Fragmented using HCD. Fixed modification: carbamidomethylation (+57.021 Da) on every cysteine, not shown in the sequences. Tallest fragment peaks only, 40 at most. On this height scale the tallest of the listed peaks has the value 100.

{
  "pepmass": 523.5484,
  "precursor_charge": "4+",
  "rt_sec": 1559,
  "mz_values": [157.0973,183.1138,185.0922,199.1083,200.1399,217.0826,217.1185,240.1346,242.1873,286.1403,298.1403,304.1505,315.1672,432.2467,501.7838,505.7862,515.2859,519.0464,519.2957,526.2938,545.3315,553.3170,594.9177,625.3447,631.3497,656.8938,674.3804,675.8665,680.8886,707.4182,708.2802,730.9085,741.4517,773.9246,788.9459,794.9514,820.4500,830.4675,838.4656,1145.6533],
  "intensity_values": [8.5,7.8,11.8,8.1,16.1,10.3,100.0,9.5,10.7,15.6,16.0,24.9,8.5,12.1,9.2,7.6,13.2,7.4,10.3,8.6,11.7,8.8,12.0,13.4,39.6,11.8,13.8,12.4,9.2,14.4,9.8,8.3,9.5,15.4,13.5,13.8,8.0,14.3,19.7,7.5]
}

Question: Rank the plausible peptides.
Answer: AKDTVYTKGRVMPVLKSPT
Match confidence: very high, 99%
Other possibilities: none

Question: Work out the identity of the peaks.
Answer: 157.0973 [internal SP-CO], 183.1138 [b2-NH3], 185.0922 [internal SP], 199.1083 [y2-H2O], 200.1399 [b2], 217.0826 [internal DT], 217.1185 [y2], 242.1873 [internal LK], 286.1403 [y3-H2O], 298.1403 [b3-NH3], 304.1505 [y3], 315.1672 [b3], 432.2467 [y4], 505.7862 [y18++++], 515.2859 [b5], 519.0464 [precursor-H2O++++], 519.2957 [precursor-NH3++++], 545.3315 [y5], 631.3497 [y17+++], 656.8938 [y12++], 675.8665 [b12++], 707.4182 [y13++], 741.4517 [y7], 773.9246 [b14++], 788.9459 [y14++], 830.4675 [b15++]